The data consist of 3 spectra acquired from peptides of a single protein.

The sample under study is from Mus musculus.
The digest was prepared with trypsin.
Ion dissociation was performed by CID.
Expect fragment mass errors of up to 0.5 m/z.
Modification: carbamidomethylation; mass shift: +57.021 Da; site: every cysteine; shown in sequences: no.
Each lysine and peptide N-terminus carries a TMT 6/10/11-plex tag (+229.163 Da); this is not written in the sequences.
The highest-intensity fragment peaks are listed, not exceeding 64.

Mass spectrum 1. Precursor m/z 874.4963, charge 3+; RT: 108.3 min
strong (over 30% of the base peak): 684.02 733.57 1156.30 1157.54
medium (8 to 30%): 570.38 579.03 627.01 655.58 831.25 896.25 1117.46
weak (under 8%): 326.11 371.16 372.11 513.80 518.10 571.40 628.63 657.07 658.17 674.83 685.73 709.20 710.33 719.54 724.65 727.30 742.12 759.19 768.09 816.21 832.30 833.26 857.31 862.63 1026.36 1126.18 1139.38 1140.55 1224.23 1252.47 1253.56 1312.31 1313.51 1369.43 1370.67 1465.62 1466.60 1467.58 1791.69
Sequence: SLDLTGPLLLGGVPDLPESFPVR, probability 0.99
Assignments: 371.16 y3; 372.11 y3 13C; 513.80 b8++; 570.38 b9++; 579.03 y10++; 627.01 b10++; 655.58 b11++; 658.17 b4; 684.02 b12++; 733.57 b13++; 831.25 y7; 832.30 y7 13C; 896.25 b16++ or b7-NH3; 1117.46 b20-H2O++ or b20-NH3++; 1126.18 b20++; 1156.30 y10; 1465.62 b13; 1466.60 b13 13C

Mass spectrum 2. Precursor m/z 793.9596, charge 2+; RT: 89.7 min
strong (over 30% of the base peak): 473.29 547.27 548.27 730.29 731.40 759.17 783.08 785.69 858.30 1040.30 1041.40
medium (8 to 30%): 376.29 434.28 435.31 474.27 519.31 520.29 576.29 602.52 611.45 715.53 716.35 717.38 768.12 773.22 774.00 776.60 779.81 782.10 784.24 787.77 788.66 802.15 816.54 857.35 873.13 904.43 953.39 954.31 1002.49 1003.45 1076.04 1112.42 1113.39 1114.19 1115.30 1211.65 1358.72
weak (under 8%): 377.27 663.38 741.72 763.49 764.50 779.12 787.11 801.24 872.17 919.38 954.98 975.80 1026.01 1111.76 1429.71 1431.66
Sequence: FGLPAAAPCPK, probability 0.99
Assignments: 376.29 y1; 434.28 b2; 435.31 b2 13C; 473.29 y2; 474.27 y2 13C; 519.31 a3; 547.27 b3; 715.53 b5; 730.29 y4; 801.24 y5; 857.35 b7; 1040.30 y8; 1211.65 b10

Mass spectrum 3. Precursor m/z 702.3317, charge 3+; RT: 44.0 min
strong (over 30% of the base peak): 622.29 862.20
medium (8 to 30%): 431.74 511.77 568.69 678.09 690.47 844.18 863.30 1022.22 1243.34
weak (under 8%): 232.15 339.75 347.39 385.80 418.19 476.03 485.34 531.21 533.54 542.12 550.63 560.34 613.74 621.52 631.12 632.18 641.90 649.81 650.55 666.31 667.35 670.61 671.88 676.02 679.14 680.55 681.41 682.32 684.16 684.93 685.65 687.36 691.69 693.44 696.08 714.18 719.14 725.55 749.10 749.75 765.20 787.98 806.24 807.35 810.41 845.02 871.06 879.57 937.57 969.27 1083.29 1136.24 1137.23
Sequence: STLTSSYNCPSPYADGR, probability 0.99
Assignments: 431.74 y8++; 511.77 y9++; 531.21 b3; 542.12 b8++; 568.69 y10++; 622.29 b9++; 632.18 b4; 670.61 b10++; 678.09 y6; 679.14 y6 13C; 714.18 b11++; 719.14 b5; 765.20 y7; 806.24 b6; 807.35 b6 13C; 844.18 y15++ or b13++; 862.20 y8; 863.30 y8 13C; 969.27 b7; 1022.22 y9; 1083.29 b8; 1136.24 y10; 1137.23 y10 13C; 1243.34 b9

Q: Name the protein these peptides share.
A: Cadherin EGF LAG seven-pass G-type receptor 2 (Celsr2, Q9R0M0).